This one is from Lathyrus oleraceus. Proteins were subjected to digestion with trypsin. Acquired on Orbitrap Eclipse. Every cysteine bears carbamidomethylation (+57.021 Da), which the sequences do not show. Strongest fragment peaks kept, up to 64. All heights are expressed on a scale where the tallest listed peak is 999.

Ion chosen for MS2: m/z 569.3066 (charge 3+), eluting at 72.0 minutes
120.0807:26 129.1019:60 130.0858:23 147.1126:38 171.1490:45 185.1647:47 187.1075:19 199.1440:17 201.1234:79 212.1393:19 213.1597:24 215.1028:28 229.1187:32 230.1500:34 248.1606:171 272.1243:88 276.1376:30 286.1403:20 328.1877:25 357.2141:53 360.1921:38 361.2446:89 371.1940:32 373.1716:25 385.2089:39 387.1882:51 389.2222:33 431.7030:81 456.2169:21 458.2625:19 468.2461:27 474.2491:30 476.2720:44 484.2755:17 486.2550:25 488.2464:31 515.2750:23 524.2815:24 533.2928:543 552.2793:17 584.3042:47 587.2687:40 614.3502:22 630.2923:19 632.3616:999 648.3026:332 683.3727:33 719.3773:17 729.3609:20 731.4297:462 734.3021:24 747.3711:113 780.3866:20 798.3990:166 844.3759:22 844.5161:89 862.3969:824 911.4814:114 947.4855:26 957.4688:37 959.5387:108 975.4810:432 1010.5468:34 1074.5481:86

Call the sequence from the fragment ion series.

The precursor ion at m/z 569.3066 carries charge 3+, so its neutral mass is 1704.898 Da.

y series from the C-terminal end, starting value H2O + H+ (19.018):
y1 147.1126: +128.0948 = K
y2 248.1606: +101.0480 = T
y3 361.2446: +113.0840 = L/I
y4 476.2720: +115.0274 = D
y5 533.2928: +57.0208 = G
y6 632.3616: +99.0688 = V
y7 731.4297: +99.0681 = V
y8 844.5161: +113.0864 = L/I
y9 959.5387: +115.0226 = D
Interval from the last y ion to the full peptide (MH+): 746.37 = residues not identified by this step

b ions in order from the N-terminus, measured from a proton (1.007):
b2 276.1376: +275.1303 = tentatively F + Q, or K + M(+15.99), order unknown
b3 389.2222: +113.0846 = L/I
b? 648.3026: +259.0804 = tentatively C(+57.02) + V, or M + Q, order unknown
b? 747.3711: +99.0685 = V
b? 862.3969: +115.0258 = D
b? 975.4810: +113.0841 = L/I
b? 1074.5481: +99.0671 = V

These singly charged ions give only part of the sequence: <275.1303>L<259.0804>VDLVVGDLTK. Read L as L or I.

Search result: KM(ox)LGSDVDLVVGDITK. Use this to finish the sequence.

275.1303 = KM(ox) (calculated 275.130)
259.0804 = GSD (calculated 259.080)
Peptide mass: 1704.897 Da (calculated).

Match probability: 0.99
Matched peaks:
632.3616 → y6
862.3969 → b8
533.2928 → y5
731.4297 → y7
975.4810 → b9
648.3026 → b6
248.1606 → y2
798.3990 → b8-CH4SO
911.4814 → b9-CH4SO
747.3711 → b7
959.5387 → y9
361.2446 → y3
844.5161 → y8
272.1243 → int VGD
1074.5481 → b10
431.7030 → b8 2+
201.1234 → int DL-CO
129.1019 → y1-H2O
357.2141 → y7-H2O 2+
387.1882 → int GDIT
584.3042 → b6-CH4SO
185.1647 → int LV-CO
171.1490 → int VV-CO
476.2720 → y4
385.2089 → int VGDI
147.1126 → y1
957.4688 → b9-H2O
1010.5468 → b10-CH4SO
230.1500 → y2-H2O
683.3727 → b7-CH4SO
389.2222 → b3
229.1187 → int DL
371.1940 → int VVGD
488.2464 → b9 2+
276.1376 → b2
215.1028 → int DV
947.4855 → a9
373.1716 → int LGSD
328.1877 → int VDL
213.1597 → int LV
130.0858 → y1-NH3
614.3502 → y6-H2O
729.3609 → b7-H2O
286.1403 → int GDI
212.1393 → b2-CH4SO
630.2923 → b6-H2O
187.1075 → int DV-CO
458.2625 → y4-H2O
199.1440 → int VV
719.3773 → a7